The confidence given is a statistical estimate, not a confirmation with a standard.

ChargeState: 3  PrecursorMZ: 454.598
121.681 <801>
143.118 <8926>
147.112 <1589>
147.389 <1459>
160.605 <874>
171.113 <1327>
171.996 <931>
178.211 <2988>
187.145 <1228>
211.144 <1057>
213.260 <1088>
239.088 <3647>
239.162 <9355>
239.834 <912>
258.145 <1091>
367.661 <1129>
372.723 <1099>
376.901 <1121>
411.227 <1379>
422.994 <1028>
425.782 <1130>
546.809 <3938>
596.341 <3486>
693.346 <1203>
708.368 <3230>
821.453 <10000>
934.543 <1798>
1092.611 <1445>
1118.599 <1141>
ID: GLVGTIIERFEK, confident, 99%
Modified residues: none
Formula: C62H104N16O18
Theoretical neutral mass: 1360.7715 Da
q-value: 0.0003
Precursor neutral mass: 1360.772 Da
Peak assignments: 143.118 is a2 | 147.112 is y1 | 171.113 is b2 | 258.145 is y2-H2O | 411.227 is y6++ | 546.809 is y9++ | 596.341 is y10++ | 708.368 is y5 | 821.453 is y6 | 934.543 is y7 | 1092.611 is y9

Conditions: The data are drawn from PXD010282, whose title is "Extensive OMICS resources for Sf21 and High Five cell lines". Species listed for the study: Spodoptera frugiperda and Trichoplusia ni. Sample details: strain: High Five; material: cells; extract: tryptic peptides, high pH reversed-phase prefractionated; method: MaxQuant Andromeda peak list, HCD FTMS. The digestion used trypsin. These are deconvoluted peaks, so an ion of higher charge, the precursor included, can appear at its 1+ m/z.